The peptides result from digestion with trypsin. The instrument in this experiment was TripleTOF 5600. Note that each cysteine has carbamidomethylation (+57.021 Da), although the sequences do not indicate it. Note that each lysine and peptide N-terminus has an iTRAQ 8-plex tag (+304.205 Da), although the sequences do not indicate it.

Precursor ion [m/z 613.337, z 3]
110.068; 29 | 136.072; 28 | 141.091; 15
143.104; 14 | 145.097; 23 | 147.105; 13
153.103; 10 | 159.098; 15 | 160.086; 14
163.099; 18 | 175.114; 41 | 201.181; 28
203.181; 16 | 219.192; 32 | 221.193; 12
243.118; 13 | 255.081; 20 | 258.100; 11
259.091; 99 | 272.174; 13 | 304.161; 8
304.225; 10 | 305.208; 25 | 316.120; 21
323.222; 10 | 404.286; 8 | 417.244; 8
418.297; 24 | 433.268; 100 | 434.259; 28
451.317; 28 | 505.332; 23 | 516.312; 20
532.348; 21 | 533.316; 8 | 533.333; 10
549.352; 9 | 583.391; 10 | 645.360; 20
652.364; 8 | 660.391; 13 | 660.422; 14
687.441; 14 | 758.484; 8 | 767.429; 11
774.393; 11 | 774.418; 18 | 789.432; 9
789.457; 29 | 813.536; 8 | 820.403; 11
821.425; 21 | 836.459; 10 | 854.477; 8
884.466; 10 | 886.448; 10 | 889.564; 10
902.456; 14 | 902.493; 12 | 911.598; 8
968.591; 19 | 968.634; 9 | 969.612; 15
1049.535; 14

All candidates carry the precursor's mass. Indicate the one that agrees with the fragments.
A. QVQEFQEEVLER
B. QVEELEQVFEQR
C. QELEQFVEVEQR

QVQEFQEEVLER, labeled A. b and y ion matches: 11 for A, 2 for B and 1 for C.

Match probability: 99%
Ion assignments:
y2 +ER 304.161
y3 +L 417.244
y4 +V 516.312
y5 +E 645.360
y6 +E 774.393
y7 +Q 902.456
y8 +F 1049.535
b1 +Q 433.268
b2 +V 532.348
b3 +Q 660.391
b4 +E 789.432